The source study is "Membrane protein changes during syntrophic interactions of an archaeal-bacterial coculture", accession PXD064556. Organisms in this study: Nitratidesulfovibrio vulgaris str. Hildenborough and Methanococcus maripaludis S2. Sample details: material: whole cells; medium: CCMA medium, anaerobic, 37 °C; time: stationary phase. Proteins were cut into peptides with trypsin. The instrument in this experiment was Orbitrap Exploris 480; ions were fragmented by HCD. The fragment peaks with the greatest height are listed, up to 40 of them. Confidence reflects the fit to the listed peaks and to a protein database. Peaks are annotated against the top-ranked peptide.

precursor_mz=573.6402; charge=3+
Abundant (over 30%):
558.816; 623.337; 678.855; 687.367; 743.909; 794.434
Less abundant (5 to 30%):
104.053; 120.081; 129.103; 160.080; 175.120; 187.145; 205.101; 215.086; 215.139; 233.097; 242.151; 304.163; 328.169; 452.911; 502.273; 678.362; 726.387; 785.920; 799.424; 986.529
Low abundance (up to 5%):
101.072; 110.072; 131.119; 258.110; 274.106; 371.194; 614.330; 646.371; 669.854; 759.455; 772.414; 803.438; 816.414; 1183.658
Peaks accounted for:
Q immonium 101.072
M immonium 104.053
y1+ 175.120
int. TL-CO 187.145
a2+ 205.101
b2-H2O+ 215.086
int. TL 215.139
b2+ 233.097
int. LQ 242.151
int. QE 258.110
y2+ 304.163
b3-H2O+ 328.169
int. LQE 371.194
y8++ 502.273
y9++ 558.816
y10-H2O++ 614.330
y10++ 623.337
y11-H2O++ 678.362
y11-NH3++ 678.855
y11++ 687.367
y12++ 743.909
y13-NH3++ 785.920
y13++ 794.434
y6-NH3+ 816.414
Top hit: MTLQELGLMLREER, 99%
Molecular formula: C72H127N21O23S2; Precursor mass error: +7.7 ppm; From protein: Cytoskeleton protein RodZ-like C-terminal domain-containing protein (DVU_1900, Q72AU0); Residues: 1-14